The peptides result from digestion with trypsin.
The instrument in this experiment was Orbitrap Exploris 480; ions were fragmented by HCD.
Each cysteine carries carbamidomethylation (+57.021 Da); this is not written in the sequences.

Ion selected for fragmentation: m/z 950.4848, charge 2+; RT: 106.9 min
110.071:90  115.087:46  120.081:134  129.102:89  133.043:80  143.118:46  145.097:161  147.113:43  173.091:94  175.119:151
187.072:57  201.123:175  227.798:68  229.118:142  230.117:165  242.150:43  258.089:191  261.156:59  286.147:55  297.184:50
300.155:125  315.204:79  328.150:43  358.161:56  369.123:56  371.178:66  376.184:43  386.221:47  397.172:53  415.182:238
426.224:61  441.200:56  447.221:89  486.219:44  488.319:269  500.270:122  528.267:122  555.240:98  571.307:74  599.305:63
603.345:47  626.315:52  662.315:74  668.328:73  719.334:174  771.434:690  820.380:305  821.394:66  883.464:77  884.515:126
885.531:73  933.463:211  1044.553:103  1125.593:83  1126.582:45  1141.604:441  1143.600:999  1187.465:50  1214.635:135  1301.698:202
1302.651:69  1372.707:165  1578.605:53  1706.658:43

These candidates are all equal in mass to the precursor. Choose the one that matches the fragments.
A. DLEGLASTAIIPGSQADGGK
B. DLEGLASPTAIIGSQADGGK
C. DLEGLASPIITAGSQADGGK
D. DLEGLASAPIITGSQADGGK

Answer: D
Looking at matched b and y ions, we get 13 for A, 13 for B, 13 for C and 16 for D.

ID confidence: 99%
Explained peaks:
mz,ion
147.113,y1
261.156,y3
376.184,y4
447.221,y5
662.315,y7
719.334,y8
820.380,y9
933.463,y10
1143.600,y12
1214.635,y13
1372.707,y15
229.118,b2
358.161,b3
415.182,b4
528.267,b5
599.305,b6
129.102,y1-H2O
1125.593,y12-H2O
1126.582,y12-NH3
397.172,b4-H2O
668.328,b7-H2O
201.123,a2
500.270,a5
571.307,a6
187.072,internal EG
242.150,internal GLA
300.155,internal LEG